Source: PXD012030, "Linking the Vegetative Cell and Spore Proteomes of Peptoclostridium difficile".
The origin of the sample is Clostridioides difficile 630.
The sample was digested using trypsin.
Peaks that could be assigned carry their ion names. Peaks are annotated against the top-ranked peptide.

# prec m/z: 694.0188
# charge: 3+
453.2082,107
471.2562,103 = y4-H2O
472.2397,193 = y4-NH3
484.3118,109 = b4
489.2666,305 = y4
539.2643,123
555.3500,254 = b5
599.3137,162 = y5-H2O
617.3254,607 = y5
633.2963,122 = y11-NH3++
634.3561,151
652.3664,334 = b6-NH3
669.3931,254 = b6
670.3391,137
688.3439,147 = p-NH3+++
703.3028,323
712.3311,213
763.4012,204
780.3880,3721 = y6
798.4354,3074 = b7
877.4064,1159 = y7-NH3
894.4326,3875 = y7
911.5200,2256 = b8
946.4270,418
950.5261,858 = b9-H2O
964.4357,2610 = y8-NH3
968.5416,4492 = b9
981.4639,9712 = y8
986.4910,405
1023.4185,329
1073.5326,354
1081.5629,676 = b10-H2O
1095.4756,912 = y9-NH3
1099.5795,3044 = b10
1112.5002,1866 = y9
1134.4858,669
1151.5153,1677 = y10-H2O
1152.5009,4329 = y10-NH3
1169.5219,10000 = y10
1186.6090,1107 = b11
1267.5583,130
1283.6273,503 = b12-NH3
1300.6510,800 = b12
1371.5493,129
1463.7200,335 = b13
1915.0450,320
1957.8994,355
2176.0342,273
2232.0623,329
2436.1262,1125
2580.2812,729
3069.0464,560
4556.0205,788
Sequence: KLEIANELGMSNYQQVDK (99%)
PTMs: none; Monoisotopic mass: 2079.0307 Da; Precursor mass error: +1.9 ppm; Backbone bonds with an ion: 11 of 17; From protein: Small, acid-soluble spore protein alpha (sspA, Q183C2); Species: Clostridioides difficile; Observed mass: 2079.035 Da